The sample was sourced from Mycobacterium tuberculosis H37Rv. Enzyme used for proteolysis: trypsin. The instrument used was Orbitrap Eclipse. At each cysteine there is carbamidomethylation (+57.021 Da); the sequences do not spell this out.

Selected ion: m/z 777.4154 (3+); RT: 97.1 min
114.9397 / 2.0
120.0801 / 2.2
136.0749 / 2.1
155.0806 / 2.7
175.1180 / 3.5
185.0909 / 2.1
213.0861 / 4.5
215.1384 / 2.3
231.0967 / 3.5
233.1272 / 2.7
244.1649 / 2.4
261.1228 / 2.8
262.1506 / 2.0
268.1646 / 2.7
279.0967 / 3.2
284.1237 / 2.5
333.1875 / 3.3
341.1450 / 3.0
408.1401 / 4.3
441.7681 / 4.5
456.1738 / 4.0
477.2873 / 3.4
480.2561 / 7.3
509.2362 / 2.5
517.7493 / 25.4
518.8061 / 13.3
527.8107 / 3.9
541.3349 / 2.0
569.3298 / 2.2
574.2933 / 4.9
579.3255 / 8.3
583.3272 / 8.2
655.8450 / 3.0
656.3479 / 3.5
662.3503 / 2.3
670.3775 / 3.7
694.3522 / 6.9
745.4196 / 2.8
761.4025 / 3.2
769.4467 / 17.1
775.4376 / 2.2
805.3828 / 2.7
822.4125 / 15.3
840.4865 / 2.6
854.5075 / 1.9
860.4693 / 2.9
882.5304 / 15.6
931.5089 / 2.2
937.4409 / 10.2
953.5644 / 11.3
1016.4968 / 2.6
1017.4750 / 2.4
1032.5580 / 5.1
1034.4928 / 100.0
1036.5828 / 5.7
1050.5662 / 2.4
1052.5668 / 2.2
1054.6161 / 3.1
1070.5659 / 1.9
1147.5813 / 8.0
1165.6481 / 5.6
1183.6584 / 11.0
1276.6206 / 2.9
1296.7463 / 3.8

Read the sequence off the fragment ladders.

For the precursor at m/z 777.4154 in charge state 3+, the neutral mass is 2329.224 Da.

y-ion ladder, read starting at the C-terminus, from H2O plus a proton (19.018):
y1 175.1180: +156.1002 = R
y2 262.1506: +87.0326 = S
y3 333.1875: +71.0369 = A
y4 480.2561: +147.0686 = F
y5 579.3255: +99.0694 = V
y6 694.3522: +115.0267 = D
y7 822.4125: +128.0603 = Q
y8 937.4409: +115.0284 = D
y9 1034.4928: +97.0519 = P
y10 1147.5813: +113.0885 = L/I
y11 1276.6206: +129.0393 = E
Spacing between the final y ion and MH+: 1053.61 = residues not identified by this step

Take a proton (1.007) as the start and read the b series from the N-terminus:
b? 541.3349: +540.3276 = residues not identified by this step
b? 670.3775: +129.0426 = E
b? 769.4467: +99.0692 = V
b? 882.5304: +113.0837 = L/I
b? 953.5644: +71.0340 = A
b? 1054.6161: +101.0517 = T
b? 1183.6584: +129.0423 = E
b? 1296.7463: +113.0879 = L/I

The steps fix {540.3276}EVLATELPDQDVFASR, where a mass stands for residues that they leave open. L = Leu or Ile.

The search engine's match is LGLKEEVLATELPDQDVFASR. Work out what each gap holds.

LGLKE weighs 540.327, for the gap of 540.3276.
Total: 2329.217 Da calculated, 2329.224 Da from the precursor.

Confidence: confident, 99%
Fragment assignments:
1034.49 → y9
517.75 → y9^2
769.45 → b7
882.53 → b8
822.41 → y7
518.81 → b10-18^2
953.56 → b9
1183.66 → b11
937.44 → y8
579.33 → y5
583.33 → b11-18^2
1147.58 → y10
480.26 → y4
694.35 → y6
1165.65 → b11-18
574.29 → y10^2
441.77 → b8^2
213.09 → internal PD
456.17 → internal PDQD
527.81 → b10^2
1296.75 → b12
670.38 → b6
231.10 → internal TE
175.12 → y1
477.29 → b9^2
333.19 → y3
1054.62 → b10
341.15 → internal PDQ
1276.62 → y11
805.38 → y7-17
509.24 → y9-17^2
1017.48 → y9-17
120.08 → Imm-F
185.09 → internal PD-28
262.15 → y2
541.33 → b5